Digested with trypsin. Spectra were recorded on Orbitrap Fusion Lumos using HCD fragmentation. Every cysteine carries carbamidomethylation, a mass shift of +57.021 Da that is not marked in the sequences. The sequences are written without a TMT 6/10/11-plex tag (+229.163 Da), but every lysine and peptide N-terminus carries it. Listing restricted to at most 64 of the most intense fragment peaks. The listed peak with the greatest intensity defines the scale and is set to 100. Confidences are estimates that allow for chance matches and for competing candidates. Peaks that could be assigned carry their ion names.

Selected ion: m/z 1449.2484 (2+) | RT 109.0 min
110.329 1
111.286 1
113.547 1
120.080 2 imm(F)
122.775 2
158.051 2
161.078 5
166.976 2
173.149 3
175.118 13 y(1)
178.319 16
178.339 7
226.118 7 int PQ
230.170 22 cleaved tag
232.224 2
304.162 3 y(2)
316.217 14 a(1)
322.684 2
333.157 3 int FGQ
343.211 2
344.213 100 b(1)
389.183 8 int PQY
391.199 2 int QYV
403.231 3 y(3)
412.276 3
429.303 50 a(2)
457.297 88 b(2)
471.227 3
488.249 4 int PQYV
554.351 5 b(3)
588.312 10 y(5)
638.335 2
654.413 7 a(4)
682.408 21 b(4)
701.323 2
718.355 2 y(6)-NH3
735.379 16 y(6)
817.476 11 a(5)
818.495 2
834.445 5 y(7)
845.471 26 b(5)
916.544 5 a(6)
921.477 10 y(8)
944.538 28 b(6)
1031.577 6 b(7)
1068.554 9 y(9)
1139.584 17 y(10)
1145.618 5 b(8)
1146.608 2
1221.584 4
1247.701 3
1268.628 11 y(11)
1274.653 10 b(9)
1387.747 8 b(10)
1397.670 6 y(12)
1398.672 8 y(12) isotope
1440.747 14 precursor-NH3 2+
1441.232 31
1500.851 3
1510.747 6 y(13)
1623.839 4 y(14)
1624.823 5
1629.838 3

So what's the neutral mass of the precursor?
(m/z − 1.00728) × 2 = 2896.482 Da.

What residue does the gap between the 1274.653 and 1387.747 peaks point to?
The residue matching the gap of 113.094 is leucine or isoleucine (L/I), residue mass 113.084.

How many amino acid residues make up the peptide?
Residue count: 23.

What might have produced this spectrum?
NLPQYVSNELLEEAFSVFGQVER
Assignment confidence: very strong, 99%

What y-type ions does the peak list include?
y1, y2, y3, y5, y6, y7, y8, y9, y10, y11, y12, y13 and y14.

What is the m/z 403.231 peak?
The ion at m/z 403.231 is y(3), corresponding to the last 3 residues (VER), charge 1+.

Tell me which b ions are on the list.
b1, b2, b3, b4, b5, b6, b7, b8, b9 and b10.